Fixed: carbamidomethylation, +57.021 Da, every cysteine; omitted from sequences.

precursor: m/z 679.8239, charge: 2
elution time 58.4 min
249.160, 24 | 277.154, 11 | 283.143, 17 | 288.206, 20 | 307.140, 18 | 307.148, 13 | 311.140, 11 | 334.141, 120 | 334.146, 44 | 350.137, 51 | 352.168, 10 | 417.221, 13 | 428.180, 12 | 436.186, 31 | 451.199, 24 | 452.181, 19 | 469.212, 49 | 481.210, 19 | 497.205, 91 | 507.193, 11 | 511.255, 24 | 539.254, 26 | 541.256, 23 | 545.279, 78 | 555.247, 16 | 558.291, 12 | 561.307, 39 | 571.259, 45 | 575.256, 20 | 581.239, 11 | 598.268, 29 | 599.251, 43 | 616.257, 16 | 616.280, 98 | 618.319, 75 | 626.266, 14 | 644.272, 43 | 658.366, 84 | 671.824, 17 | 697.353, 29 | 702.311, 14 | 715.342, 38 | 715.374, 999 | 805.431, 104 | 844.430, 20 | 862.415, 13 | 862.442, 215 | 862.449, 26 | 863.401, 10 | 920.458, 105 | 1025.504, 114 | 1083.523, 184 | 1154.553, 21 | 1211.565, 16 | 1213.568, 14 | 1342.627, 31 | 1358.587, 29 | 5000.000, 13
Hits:
1. FGEYFPGTGDLR	99%
PTMs: none; Formula: C63H87N15O19; Error: +2.2 ppm; Share of listed intensity explained: 62%; Bonds covered: 8 of 11; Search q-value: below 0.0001; Observed mass: 1357.633 Da
Ion assignments: y7 = 715.374 | y8 = 862.442 | b3 = 334.141 | y9 = 1025.504 | a5 = 616.280 | b4 = 497.205 | y6 = 618.319 | internal GEY = 350.137 | a4 = 469.212 | b5 = 644.272 | y5 = 561.307 | y7-H2O = 697.353 | y10 = 1154.553 | y8-H2O = 844.430 | y2 = 288.206 | internal YF-CO = 283.143 | y11 = 1211.565 | b5-H2O = 626.266 | internal PGTGD = 428.180 | internal YF = 311.140

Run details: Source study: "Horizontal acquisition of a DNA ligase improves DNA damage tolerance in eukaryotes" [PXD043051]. In terms of species, the sample is from Adineta vaga. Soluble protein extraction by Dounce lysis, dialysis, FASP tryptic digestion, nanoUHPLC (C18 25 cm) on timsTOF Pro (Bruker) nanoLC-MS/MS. Recorded for this sample: material: whole animal soluble protein extract. Proteins were subjected to digestion with trypsin. Measured on timsTOF Pro.